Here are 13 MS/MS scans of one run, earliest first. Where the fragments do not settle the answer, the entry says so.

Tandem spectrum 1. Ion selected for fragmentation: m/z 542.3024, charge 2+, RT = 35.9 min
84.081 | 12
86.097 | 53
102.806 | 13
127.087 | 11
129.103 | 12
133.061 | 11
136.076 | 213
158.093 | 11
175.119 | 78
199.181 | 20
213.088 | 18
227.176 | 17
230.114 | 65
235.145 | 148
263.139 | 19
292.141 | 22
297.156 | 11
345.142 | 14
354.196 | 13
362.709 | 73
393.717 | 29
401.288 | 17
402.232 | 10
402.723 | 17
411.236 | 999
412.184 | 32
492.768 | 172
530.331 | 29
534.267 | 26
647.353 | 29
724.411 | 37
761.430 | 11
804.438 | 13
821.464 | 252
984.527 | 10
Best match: VYPH[Carbamidomethyl]EILR
Confidence in the match: fair, 75%
Competing matches: other [speculative, 25%]
What each peak is:
mz,ion
175.119,y1
401.288,y3
530.331,y4
724.411,y5
362.709,y5²⁺
821.464,y6
411.236,y6²⁺
984.527,y7
492.768,y7²⁺
263.139,b2
158.093,y1-NH3
354.196,y5-NH3²⁺
804.438,y6-NH3
402.232,y6-H2O²⁺
402.723,y6-NH3²⁺
235.145,a2
199.181,int(IL-CO)
227.176,int(IL)
292.141,int(PH[Carbamidomethyl])
534.267,int(PH[Carbamidomethyl]EI)
647.353,int(PH[Carbamidomethyl]EIL)
86.097,imm(L/I)
136.076,imm(Y)

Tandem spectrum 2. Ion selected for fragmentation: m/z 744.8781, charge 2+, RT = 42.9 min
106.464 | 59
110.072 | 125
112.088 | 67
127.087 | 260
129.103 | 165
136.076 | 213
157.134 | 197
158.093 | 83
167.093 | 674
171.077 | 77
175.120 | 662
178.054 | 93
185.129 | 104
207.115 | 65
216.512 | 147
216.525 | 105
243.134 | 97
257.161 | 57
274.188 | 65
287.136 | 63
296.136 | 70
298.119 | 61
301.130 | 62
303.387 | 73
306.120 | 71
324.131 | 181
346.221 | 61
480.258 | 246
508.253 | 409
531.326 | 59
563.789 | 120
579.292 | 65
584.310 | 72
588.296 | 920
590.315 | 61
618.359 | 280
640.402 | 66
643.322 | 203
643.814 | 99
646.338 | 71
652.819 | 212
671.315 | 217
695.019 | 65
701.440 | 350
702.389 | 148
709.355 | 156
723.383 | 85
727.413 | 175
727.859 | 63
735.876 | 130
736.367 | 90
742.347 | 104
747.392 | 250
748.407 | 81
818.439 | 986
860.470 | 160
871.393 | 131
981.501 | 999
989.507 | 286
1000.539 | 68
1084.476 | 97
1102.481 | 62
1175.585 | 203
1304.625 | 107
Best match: ALEH[Carbamidomethyl]YAESSGIVR
Confidence in the match: fair, 75%
Competing matches: other [speculative, 25%]
What each peak is:
mz,ion
175.120,y1
274.188,y2
531.326,y5
618.359,y6
818.439,y8
981.501,y9
1175.585,y10
588.296,y10²⁺
1304.625,y11
652.819,y11²⁺
709.355,y12²⁺
185.129,b2
508.253,b4
671.315,b5
742.347,b6
871.393,b7
1102.481,b10
158.093,y1-NH3
257.161,y2-NH3
579.292,y10-H2O²⁺
643.814,y11-H2O²⁺
1084.476,b10-H2O
157.134,a2
480.258,a4
643.322,a5
735.876,p-H2O²⁺
736.367,p-NH3²⁺
243.134,int(LE)
296.136,int(EH[Carbamidomethyl]-CO)
306.120,int(EH[Carbamidomethyl]-H2O)
324.131,int(EH[Carbamidomethyl])
110.072,imm(H)
112.088,imm(R-NH3)
136.076,imm(Y)

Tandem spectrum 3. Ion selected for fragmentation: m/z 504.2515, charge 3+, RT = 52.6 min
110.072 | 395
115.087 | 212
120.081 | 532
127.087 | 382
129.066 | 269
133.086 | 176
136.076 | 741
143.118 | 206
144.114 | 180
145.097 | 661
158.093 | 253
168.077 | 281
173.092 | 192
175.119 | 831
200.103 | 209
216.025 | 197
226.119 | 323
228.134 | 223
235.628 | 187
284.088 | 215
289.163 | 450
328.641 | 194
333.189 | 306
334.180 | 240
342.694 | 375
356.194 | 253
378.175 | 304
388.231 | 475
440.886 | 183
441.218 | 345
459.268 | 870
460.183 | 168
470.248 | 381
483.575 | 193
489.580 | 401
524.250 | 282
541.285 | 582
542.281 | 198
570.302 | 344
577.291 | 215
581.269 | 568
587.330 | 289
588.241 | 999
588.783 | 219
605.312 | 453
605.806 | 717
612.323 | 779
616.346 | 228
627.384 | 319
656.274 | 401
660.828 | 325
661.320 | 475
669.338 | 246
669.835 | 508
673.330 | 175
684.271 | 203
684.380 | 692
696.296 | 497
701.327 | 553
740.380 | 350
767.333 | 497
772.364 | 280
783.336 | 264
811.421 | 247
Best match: SPK[Carbamyl]FLQADGGYER
Confidence in the match: fair, 75%
Competing matches: [Carbamyl]-SPKFLQADGGYER [speculative, 15%]
The peaks do not settle the modification site.
What each peak is (top candidate):
mz,ion
175.119,y1
524.250,y4
581.269,y5
696.296,y6
767.333,y7
356.194,b3
616.346,b5
158.093,y1-NH3
120.081,imm(F)
136.076,imm(Y)

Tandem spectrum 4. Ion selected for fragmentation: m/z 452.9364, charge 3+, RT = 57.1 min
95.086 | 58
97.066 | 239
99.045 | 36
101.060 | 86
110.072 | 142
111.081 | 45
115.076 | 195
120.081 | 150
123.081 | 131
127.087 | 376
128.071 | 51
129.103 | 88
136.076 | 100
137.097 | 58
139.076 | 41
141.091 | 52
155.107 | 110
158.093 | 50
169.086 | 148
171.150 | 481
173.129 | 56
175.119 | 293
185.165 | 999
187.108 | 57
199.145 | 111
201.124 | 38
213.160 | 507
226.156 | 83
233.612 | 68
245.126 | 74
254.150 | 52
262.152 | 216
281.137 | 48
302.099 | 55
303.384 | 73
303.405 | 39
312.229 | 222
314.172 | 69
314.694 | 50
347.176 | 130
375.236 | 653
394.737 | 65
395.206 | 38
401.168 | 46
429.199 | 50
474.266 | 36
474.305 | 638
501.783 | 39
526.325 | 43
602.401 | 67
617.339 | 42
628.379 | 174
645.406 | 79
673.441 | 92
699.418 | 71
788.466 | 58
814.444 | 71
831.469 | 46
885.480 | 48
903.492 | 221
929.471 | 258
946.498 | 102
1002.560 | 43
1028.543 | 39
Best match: no confident match

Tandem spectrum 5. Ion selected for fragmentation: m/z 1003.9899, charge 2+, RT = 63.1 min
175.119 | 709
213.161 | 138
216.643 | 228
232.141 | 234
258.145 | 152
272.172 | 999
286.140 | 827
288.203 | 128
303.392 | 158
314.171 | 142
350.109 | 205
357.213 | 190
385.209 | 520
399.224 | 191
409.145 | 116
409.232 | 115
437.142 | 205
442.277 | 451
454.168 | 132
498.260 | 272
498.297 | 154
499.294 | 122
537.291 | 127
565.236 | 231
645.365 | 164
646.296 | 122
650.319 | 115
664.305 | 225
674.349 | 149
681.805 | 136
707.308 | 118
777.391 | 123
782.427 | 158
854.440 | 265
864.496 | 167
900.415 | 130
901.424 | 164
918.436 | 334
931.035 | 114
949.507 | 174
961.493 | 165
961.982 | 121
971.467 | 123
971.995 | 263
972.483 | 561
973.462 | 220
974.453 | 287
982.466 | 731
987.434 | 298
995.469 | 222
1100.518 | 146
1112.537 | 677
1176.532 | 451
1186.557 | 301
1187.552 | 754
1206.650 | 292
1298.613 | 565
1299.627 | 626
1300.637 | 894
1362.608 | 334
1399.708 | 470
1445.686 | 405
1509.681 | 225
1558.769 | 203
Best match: ADVVLFWGSNPM[Oxidation]H[Carbamidomethyl]AHPR
Confidence in the match: speculative, 35%
Competing matches: ADVVLFWGSNPM[Oxidation]HAH[Carbamidomethyl]PR [speculative, 25%]; other [tentative, 40%]
The peaks do not settle the modification site.
What each peak is (top candidate):
mz,ion
175.119,y1
272.172,y2
409.232,y3
674.349,y5
918.436,y7
1176.532,y10
1362.608,y11
681.805,y11²⁺
1509.681,y12
286.140,b3
385.209,b4
498.297,b5
645.365,b6
854.440,y7-CH4SO
1112.537,y10-CH4SO
1298.613,y11-CH4SO
1445.686,y12-CH4SO
1558.769,y13-CH4SO
258.145,a3
357.213,a4
971.995,p-CH4SO²⁺
995.469,p-NH3²⁺
314.171,int(DVV)
1299.627,y11-CH4SO 13C
1300.637,y11-CH4SO 13C2

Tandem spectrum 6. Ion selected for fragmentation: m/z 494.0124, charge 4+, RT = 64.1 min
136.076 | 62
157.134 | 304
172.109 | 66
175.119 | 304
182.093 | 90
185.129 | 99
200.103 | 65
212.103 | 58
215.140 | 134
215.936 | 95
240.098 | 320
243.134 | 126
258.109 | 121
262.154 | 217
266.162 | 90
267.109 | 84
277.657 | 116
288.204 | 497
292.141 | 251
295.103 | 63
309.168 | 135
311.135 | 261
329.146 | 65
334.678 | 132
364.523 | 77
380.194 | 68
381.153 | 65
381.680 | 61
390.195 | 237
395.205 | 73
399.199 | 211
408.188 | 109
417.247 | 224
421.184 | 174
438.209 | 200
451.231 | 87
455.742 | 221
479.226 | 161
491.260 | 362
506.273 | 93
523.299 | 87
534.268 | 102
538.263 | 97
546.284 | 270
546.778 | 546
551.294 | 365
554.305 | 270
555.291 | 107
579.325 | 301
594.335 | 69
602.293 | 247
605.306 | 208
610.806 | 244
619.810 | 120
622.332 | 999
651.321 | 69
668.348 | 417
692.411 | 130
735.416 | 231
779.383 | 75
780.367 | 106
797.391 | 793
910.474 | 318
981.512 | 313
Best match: K[Carbamyl]HEIAIEQAIENHEIR
Confidence in the match: tentative, 50%
Competing matches: [Carbamyl]-KHEIAIEQAIENHEIR [tentative, 40%]
The peaks do not settle the modification site.
What each peak is (top candidate):
mz,ion
175.119,y1
288.204,y2
417.247,y3
554.305,y4
277.657,y4²⁺
668.348,y5
334.678,y5²⁺
797.391,y6
399.199,y6²⁺
910.474,y7
455.742,y7²⁺
981.512,y8
491.260,y8²⁺
555.291,y9²⁺
619.810,y10²⁺
309.168,b2
438.209,b3
551.294,b4
622.332,b5
735.416,b6
651.321,y5-NH3
779.383,y6-H2O
780.367,y6-NH3
390.195,y6-H2O²⁺
546.284,y9-H2O²⁺
546.778,y9-NH3²⁺
610.806,y10-H2O²⁺
292.141,b2-NH3
421.184,b3-NH3
534.268,b4-NH3
605.306,b5-NH3
523.299,a4
594.335,a5
157.134,int(IA-CO)
172.109,int(QA-CO)
185.129,int(IA)
200.103,int(QA)
215.140,int(EI-CO)
240.098,int(EQ-H2O)
243.134,int(EI)
258.109,int(EQ)
267.109,int(HE)
311.135,int(EQA-H2O)
329.146,int(EQA)
380.194,int(HEI)
381.153,int(ENH)
451.231,int(HEIA)

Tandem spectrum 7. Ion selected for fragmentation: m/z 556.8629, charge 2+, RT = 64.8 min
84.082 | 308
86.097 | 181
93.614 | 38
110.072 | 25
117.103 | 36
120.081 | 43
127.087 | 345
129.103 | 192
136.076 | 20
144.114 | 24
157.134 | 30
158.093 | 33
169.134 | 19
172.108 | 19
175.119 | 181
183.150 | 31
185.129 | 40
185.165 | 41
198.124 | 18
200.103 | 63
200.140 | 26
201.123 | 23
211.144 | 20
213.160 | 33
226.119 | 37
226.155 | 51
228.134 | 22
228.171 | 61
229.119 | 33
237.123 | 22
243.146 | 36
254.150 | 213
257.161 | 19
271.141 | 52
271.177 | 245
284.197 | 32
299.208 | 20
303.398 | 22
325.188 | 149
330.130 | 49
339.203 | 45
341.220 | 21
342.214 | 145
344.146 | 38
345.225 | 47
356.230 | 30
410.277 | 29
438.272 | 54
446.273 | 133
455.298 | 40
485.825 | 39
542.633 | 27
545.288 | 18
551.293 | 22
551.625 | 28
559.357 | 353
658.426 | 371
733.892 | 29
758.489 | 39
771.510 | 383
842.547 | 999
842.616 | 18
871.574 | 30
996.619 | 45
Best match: VK[Carbamyl]ALVLTAVR
Confidence in the match: fair, 80%
Competing matches: [Carbamyl]-VKALVLTAVR [speculative, 5%]
The peaks do not settle the modification site.
What each peak is (top candidate):
mz,ion
175.119,y1
345.225,y3
446.273,y4
559.357,y5
658.426,y6
771.510,y7
842.547,y8
271.177,b2
342.214,b3
455.298,b4
158.093,y1-NH3
257.161,y2-NH3
996.619,y9-NH3
254.150,b2-NH3
325.188,b3-NH3
438.272,b4-NH3
157.134,int(AL-CO)
185.129,int(AL)
185.165,int(LV-CO)
213.160,int(LV)
243.146,int(K[Carbamyl]A)
284.197,int(ALV)
356.230,int(K[Carbamyl]AL)
86.097,imm(L/I)

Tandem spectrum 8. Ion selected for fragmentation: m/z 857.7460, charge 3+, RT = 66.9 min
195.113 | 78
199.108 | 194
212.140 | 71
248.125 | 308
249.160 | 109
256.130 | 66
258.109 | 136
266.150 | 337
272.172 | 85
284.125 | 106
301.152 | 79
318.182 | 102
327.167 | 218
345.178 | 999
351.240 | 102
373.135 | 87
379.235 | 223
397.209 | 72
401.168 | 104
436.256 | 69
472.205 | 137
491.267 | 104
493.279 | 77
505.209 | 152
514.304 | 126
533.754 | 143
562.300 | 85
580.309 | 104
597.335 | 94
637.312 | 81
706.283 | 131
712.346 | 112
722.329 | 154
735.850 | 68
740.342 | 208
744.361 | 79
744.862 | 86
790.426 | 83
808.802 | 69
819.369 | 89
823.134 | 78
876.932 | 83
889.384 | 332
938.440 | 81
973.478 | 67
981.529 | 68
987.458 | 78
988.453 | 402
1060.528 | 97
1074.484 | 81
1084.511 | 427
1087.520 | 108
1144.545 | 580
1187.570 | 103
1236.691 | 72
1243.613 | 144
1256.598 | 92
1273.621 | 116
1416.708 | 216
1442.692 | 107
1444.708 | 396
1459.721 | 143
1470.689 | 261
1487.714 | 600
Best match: K[Carbamidomethyl]ELGYRPGVDDEAPPALGGSC[Carbamidomethyl]PTQ
Confidence in the match: speculative, 10%
Competing matches: KE[Carbamidomethyl]LGYRPGVDDEAPPALGGSC[Carbamidomethyl]PTQ [speculative, 10%]; KELGYRPGVDDE[Carbamidomethyl]APPALGGSC[Carbamidomethyl]PTQ [speculative, 10%]; other [fair, 70%]
The peaks do not settle the modification site.
What each peak is (top candidate):
mz,ion
248.125,y2
345.178,y3
505.209,y4
706.283,y7
819.369,y8
987.458,y10
1084.511,y11
1487.714,b13
744.361,b13²⁺
876.932,b16²⁺
327.167,y3-H2O
1470.689,b13-NH3
735.850,b13-NH3²⁺
1459.721,a13
266.150,int(APP)
379.235,int(PPAL)
436.256,int(PPALG)
493.279,int(PPALGG)
744.862,b13²⁺ 13C

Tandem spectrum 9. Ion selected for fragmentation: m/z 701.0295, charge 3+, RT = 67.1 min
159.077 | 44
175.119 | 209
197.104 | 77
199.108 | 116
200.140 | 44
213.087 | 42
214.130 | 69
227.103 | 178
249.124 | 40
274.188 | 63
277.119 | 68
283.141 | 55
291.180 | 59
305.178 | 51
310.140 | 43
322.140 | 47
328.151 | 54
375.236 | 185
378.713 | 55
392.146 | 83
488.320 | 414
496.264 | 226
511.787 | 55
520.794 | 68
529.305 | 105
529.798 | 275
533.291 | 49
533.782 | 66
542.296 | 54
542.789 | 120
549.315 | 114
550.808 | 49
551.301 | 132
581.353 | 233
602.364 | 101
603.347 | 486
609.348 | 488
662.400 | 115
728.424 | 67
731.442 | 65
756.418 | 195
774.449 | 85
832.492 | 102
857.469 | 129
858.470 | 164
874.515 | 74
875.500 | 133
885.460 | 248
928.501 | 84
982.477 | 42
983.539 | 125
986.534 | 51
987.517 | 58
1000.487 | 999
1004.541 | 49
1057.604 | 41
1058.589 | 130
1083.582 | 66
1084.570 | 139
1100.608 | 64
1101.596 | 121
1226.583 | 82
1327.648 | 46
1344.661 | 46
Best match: none found

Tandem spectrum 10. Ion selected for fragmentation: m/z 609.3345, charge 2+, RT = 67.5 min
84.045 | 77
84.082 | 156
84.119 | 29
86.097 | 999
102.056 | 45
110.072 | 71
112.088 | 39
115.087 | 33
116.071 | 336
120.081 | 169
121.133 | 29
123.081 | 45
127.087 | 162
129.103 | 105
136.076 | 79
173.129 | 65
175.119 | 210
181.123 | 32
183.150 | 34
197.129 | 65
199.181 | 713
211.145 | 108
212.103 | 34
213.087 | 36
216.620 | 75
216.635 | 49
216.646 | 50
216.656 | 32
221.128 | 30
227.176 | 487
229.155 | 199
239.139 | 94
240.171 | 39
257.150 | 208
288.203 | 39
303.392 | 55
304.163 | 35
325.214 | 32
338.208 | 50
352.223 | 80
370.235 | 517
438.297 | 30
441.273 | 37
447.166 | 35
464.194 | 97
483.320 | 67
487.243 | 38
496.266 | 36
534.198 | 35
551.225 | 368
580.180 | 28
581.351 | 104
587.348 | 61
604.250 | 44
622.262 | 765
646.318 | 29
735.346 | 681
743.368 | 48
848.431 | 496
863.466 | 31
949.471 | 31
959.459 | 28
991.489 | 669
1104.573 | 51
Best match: LIE[Methyl]LLASC[Carbamidomethyl]ER
Confidence in the match: good, 90%
What each peak is:
mz,ion
175.119,y1
304.163,y2
464.194,y3
551.225,y4
622.262,y5
735.346,y6
848.431,y7
991.489,y8
1104.573,y9
227.176,b2
370.235,b3
483.320,b4
447.166,y3-NH3
534.198,y4-NH3
604.250,y5-H2O
487.243,y8-H2O²⁺
352.223,b3-H2O
199.181,a2
229.155,int(IE[Methyl]-CO)
239.139,int(IE[Methyl]-H2O)
257.150,int(IE[Methyl])
441.273,int(E[Methyl]LLA)
84.045,imm(E-H2O)
86.097,imm(L/I)
102.056,imm(E)
112.088,imm(R-NH3)

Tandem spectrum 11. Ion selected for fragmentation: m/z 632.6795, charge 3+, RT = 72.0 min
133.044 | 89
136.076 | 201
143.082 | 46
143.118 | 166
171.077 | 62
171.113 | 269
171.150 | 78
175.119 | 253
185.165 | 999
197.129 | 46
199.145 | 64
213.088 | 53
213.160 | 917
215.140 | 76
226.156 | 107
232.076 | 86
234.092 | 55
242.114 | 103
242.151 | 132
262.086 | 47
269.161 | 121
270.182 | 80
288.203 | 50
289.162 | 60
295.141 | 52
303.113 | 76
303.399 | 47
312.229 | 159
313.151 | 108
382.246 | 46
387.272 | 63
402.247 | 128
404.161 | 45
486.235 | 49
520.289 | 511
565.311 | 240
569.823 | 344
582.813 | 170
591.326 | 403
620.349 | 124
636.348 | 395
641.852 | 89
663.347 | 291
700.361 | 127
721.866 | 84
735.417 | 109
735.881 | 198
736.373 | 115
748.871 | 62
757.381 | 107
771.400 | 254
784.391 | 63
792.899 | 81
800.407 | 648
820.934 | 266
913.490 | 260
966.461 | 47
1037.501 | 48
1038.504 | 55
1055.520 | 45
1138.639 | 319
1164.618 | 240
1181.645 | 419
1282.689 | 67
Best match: IVVAAC[Carbamidomethyl]TPKIH[Carbamidomethyl]EPTFR
Confidence in the match: tentative, 45%
Competing matches: IVVAAC[Carbamidomethyl]TPKIHE[Carbamidomethyl]PTFR [speculative, 15%]; IVVAAC[Carbamidomethyl]TPK[Carbamidomethyl]IHEPTFR [speculative, 15%]; other [speculative, 25%]
The peaks do not settle the modification site.
What each peak is (top candidate):
mz,ion
175.119,y1
520.289,y4
1181.645,y9
591.326,y9²⁺
1282.689,y10
641.852,y10²⁺
721.866,y11²⁺
757.381,y12²⁺
792.899,y13²⁺
213.160,b2
312.229,b3
1164.618,y9-NH3
582.813,y9-NH3²⁺
748.871,y12-NH3²⁺
784.391,y13-NH3²⁺
185.165,a2
143.082,int(AA)
143.118,int(VA-CO)
171.113,int(VA)
171.150,int(VV-CO)
199.145,int(VV)
226.156,int(PK)
232.076,int(AC[Carbamidomethyl])
234.092,int(C[Carbamidomethyl]T-CO)
242.151,int(VAA)
262.086,int(C[Carbamidomethyl]T)
270.182,int(VVA)
303.113,int(AAC[Carbamidomethyl])
404.161,int(AAC[Carbamidomethyl]T)
565.311,int(KIH[Carbamidomethyl]E)
133.044,imm(C(cam))

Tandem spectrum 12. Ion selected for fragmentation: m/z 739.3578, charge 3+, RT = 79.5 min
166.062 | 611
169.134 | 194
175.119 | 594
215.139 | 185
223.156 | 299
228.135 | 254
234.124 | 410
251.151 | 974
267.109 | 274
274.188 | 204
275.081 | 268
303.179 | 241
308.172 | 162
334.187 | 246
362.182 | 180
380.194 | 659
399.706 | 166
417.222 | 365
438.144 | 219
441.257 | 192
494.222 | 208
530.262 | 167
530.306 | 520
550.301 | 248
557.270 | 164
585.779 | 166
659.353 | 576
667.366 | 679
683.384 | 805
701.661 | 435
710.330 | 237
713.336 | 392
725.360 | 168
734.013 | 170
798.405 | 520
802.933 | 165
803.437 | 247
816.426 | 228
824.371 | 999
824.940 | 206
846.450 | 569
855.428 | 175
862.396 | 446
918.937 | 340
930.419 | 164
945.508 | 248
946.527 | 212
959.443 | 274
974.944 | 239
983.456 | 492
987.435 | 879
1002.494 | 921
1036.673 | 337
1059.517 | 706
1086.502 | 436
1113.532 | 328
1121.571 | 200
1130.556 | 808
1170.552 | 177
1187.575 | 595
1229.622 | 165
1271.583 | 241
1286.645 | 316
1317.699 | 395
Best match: unassigned

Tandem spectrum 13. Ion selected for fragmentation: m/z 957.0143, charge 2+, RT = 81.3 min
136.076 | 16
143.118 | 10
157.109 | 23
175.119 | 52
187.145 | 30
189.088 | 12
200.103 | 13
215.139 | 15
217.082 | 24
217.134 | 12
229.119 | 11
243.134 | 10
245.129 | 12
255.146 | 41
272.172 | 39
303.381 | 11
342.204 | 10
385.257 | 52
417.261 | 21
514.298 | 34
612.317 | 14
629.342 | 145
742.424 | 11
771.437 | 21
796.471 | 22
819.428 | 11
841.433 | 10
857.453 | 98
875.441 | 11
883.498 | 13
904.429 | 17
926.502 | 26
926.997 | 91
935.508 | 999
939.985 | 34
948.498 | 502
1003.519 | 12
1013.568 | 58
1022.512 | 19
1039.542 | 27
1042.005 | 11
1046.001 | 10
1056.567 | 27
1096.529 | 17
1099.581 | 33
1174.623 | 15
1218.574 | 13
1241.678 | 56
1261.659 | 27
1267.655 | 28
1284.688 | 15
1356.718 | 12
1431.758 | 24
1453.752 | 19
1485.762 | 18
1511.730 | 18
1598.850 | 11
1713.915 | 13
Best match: RFLPDIDLEK[Carbamyl]EEIPR
Confidence in the match: good, 90%
What each peak is:
mz,ion
175.119,y1
272.172,y2
385.257,y3
514.298,y4
1056.567,y8
1284.688,y10
417.261,b3
629.342,b5
742.424,b6
857.453,b7
1099.581,b9
157.109,y1-H2O
255.146,y2-NH3
1039.542,y8-NH3
1267.655,y10-NH3
612.317,b5-NH3
1511.730,b12-NH3
948.498,p-NH3²⁺
342.204,int(IDL)

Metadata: In terms of species, the sample is from Methanococcus maripaludis. Cell pellets lysed in urea/thiourea, reduced with DTT, alkylated with iodoacetamide, trypsin digested, ZipTip C18 desalted; nanoLC on Acclaim PepMap C18 with label-free DDA on a Q Exactive HF via NanoMate. Sample conditions: strain: JJ (DSM 2067); genome: CP026606; material: cells; medium: McSe medium. The proteins were cleaved with trypsin. Which fragmentation method? HCD.